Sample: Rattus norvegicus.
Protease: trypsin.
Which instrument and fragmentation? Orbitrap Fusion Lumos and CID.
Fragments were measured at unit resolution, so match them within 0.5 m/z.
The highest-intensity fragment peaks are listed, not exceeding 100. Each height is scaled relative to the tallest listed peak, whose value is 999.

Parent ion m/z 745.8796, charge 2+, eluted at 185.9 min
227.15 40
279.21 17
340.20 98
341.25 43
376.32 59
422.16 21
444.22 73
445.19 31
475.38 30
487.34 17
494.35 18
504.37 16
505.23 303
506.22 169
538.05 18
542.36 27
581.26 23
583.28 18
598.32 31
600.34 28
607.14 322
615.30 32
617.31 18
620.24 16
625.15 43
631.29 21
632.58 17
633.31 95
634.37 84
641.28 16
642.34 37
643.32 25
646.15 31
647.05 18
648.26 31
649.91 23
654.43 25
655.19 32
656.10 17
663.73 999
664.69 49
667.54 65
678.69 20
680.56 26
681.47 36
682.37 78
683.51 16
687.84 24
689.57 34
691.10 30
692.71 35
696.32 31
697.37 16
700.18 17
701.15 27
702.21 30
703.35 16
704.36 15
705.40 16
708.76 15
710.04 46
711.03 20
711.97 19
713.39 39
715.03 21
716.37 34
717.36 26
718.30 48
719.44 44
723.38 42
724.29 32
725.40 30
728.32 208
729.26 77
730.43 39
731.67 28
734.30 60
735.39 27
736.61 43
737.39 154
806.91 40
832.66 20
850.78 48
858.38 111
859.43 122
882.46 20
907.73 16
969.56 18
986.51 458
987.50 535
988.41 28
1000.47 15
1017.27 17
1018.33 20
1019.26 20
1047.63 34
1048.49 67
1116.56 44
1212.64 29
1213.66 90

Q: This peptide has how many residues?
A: 11 residues.

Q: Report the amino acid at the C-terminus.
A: That is phenylalanine (F).

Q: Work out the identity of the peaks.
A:
505.23 → y4
633.31 → y5
444.22 → b2
642.34 → b4
858.38 → b6
986.51 → b7
1212.64 → b9
615.30 → y5-H2O

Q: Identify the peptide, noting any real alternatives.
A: {"(tmt)-DVPTSEQPELF": "99%"}

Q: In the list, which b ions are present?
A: b2, b4, b6, b7 and b9.